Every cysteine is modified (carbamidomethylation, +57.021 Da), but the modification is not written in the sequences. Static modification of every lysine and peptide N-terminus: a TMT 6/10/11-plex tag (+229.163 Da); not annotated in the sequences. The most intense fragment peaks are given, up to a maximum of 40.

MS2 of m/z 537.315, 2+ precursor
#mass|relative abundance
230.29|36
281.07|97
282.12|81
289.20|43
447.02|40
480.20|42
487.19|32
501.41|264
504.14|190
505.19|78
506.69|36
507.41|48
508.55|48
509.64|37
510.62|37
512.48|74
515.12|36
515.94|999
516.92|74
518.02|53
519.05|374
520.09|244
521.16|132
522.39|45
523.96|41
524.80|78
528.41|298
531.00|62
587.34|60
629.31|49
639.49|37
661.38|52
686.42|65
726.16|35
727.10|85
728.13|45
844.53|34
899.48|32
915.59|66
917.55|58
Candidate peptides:
1) SAGAAVVNR - 0.98
Mods: only the fixed ones; Intensity explained: 10%; Bond coverage: 3 of 8; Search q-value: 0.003; Source protein: Proteasome subunit beta type-9 (Psmb9, P28077); Precursor neutral mass: 1072.615 Da; Residues whose order the peaks leave open: S1-G3, V6-N8
What each peak is: {"p-18^2": 528.41, "b5": 587.34, "y6": 629.31, "b8": 899.48}

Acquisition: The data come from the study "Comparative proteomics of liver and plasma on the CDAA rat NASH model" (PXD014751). Sample organism: Rattus norvegicus. Sample conditions: strain: Han Wistar (RjHan:WI); time: 12 weeks on diet; diet: CDAA and CSAA animals mixed in one TMT plex. The digesting enzyme was trypsin. Fragmentation was carried out by CID, with Orbitrap Fusion Lumos as the instrument. Fragment m/z values are accurate only to about 0.5.